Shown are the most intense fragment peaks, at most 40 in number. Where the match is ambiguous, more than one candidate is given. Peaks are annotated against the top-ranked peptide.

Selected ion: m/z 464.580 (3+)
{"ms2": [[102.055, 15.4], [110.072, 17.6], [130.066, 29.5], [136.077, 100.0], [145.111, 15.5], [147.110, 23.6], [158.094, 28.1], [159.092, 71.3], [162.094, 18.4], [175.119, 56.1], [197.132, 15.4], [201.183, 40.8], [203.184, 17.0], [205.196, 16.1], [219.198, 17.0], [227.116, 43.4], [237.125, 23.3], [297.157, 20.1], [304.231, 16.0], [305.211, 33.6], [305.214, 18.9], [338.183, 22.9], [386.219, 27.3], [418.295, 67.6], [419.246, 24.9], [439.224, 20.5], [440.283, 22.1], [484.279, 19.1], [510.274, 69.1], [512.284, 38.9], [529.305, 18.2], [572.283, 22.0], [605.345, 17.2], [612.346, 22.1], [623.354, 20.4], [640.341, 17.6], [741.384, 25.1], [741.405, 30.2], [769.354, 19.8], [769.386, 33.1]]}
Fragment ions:
175.119 → y1
386.219 → y4
572.283 → y6
418.295 → b1
158.094 → y1-NH3
102.055 → imm(E)
159.092 → imm(W)
305.211 → tag ion
Sequence: (+304.21)-LWDTGEGPGR [0.90]
Elemental formula: C54[13C]7H94N17[15N]O19 | Taxon: Felis catus | Precursor neutral mass: 1390.718 Da | Residues the ladder does not order: W2-T4, G5-E6, G7-G9

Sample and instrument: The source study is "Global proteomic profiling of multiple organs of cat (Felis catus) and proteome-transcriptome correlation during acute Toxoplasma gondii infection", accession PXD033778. In terms of species, the sample is from Felis catus. Sample details: time: 7 days post-infection. Proteins were cut into peptides with trypsin. Measured on TripleTOF 5600.